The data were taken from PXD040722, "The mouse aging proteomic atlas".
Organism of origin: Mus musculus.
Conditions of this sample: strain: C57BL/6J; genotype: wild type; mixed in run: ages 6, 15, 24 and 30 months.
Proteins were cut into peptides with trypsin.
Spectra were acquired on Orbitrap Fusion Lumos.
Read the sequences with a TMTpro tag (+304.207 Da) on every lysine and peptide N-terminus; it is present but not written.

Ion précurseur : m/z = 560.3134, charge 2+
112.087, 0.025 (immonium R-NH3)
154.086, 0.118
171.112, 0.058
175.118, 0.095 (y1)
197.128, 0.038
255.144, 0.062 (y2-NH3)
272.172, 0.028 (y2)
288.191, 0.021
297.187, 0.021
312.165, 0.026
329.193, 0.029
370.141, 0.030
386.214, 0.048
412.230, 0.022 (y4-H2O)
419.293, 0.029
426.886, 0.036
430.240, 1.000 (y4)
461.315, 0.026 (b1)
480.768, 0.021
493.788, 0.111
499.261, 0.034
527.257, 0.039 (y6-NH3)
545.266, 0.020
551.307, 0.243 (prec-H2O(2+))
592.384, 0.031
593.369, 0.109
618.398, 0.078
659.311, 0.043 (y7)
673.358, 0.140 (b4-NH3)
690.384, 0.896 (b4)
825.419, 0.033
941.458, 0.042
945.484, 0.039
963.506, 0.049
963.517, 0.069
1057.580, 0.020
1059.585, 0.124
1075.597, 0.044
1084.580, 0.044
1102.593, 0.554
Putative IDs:
  RDGGASPR: 75%
  none of these: 25%